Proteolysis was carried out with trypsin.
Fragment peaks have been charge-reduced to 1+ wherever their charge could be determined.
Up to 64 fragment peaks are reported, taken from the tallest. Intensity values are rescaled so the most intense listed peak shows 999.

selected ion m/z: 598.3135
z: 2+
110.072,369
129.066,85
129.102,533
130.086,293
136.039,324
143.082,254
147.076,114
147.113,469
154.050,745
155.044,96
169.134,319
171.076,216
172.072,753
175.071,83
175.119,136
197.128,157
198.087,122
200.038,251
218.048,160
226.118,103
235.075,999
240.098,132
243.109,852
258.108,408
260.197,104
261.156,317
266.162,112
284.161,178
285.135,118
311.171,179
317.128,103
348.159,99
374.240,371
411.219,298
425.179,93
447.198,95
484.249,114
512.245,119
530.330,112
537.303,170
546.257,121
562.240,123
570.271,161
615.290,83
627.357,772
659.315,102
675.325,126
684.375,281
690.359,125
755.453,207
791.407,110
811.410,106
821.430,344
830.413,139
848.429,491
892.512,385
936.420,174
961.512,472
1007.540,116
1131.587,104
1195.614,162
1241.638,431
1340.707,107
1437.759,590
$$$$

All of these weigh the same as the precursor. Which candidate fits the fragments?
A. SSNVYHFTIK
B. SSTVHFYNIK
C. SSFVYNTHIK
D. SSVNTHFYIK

The answer is SSTVHFYNIK, option B. Compare the matched b and y ions: 4 for A, 11 for B, 4 for C and 4 for D.

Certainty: fairly confident, 90%
Annotated peaks: imm. H at 110.072 | y(1)-H2O at 129.102 | y(1)-NH3 at 130.086 | a(2) at 147.076 | y(1) at 147.113 | b(2) at 175.071 | b(3)-H2O at 258.108 | y(2) at 260.197 | y(3) at 374.240 | y(6)(2+) at 411.219 | internal FYN at 425.179 | a(5) at 484.249 | b(5) at 512.245 | y(4) at 537.303 | internal HFYN at 562.240 | b(6) at 659.315 | y(5) at 684.375 | y(6) at 821.430 | b(8) at 936.420 | parent at 1195.614